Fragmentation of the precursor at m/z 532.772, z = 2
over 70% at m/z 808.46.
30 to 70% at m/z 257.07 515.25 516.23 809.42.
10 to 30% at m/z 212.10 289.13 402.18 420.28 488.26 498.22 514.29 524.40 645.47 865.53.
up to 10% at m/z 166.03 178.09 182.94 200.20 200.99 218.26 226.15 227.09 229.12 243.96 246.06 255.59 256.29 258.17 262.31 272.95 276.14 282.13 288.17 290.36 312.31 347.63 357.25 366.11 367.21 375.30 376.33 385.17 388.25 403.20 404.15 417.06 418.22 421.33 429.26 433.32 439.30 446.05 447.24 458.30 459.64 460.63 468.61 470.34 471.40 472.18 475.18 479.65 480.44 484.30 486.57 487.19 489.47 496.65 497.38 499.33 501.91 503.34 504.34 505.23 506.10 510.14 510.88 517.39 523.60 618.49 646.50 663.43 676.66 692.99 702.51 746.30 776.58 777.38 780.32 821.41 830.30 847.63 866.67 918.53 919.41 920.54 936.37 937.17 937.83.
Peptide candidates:
- [Carbamidomethyl]-AQYENIAAK (leaning, 75%)
- another sequence or form (doubtful, 25%)
Labelled peaks:
  808.46 y_7
  257.07 b_2
  809.42 y_7 iso1
  645.47 y_6
  402.18 y_4 or b_3-H2O
  420.28 b_3
  289.13 y_3
  776.58 b_6
  523.60 precursor-H2O 2+
  646.50 y_6 iso1
  218.26 y_2
  229.12 a_2
  421.33 b_3 iso1

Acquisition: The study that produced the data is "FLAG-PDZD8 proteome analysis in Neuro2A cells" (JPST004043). Sample: Mus musculus. Sample details: strain: Neuro2A; material: anti-FLAG immunoprecipitate from whole cell extract; extract: anti-FLAG affinity purification, SDS-PAGE. The peptides come from proteins digested with trypsin. Instrument: LTQ Orbitrap. Low-resolution MS/MS; allow 0.5 m/z on fragment masses.